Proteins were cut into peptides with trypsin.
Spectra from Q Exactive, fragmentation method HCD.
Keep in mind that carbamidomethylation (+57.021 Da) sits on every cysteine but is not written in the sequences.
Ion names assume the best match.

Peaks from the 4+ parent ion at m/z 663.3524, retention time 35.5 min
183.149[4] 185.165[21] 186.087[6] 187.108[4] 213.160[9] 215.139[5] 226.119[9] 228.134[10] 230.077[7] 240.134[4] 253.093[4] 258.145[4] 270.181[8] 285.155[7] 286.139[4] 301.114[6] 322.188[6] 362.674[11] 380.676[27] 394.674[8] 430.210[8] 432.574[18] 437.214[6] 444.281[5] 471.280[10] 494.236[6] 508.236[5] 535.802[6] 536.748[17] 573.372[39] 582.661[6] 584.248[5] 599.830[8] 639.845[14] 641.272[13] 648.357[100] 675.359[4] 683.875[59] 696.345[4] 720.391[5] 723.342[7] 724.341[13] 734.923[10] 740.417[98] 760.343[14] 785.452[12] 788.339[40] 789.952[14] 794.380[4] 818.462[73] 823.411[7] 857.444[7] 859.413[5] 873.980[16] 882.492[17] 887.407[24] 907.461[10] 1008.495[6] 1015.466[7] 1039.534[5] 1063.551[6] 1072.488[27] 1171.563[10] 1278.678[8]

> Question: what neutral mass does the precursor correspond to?
2649.380 Da [(m/z − 1.00728) × 4].

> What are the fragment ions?
573.372	y5
785.452	y7 +PD
471.280	y8 2+ +R
535.802	y9 2+ +E
599.830	y10 2+ +Q
648.357	y11 2+ +P
432.574	y11 3+
683.875	y12 2+ +A
740.417	y13 2+ +L
789.952	y14 2+ +V
818.462	y15 2+ +G
882.492	y16 2+ +Q
322.188	b3 +ALH
437.214	b4 +D
584.248	b5 +M[Oxidation]
641.272	b6 +G
788.339	b7 +F
394.674	b7 2+
887.407	b8 +V
1015.466	b9 +Q
508.236	b9 2+
1072.488	b10 +G
536.748	b10 2+
1171.563	b11 +V
1278.678	y11-NH3
639.845	y11-NH3 2+
675.359	y12-NH3 2+
873.980	y16-NH3 2+
724.341	b7-CH4SO
823.411	b8-CH4SO
1008.495	b10-CH4SO
760.343	a7
859.413	a8
185.165	internal-VL-CO
186.087	internal-QG
213.160	internal-VL
215.139	internal-TL
226.119	internal-PQ
228.134	internal-VQ
253.093	internal-HD
270.181	internal-GVL
285.155	internal-VQG
723.342	internal-PQERPD

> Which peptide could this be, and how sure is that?
ALHDM[Oxidation]GFVQGVLAPQERPDIATLR
Chance of being right: 0.99
Next best: -

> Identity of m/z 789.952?
m/z 789.952, ion y14 2+, the last 14 residues (VLAPQERPDIATLR), charge 2+.

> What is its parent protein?
N-succinylarginine dihydrolase (astB, B6EQ59), residues 51 to 74.

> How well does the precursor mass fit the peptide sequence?
Theoretical m/z = 663.3497, thus error = +4.1 ppm.

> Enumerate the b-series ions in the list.
b3, b4, b5, b6, b7, b8, b9, b10 and b11.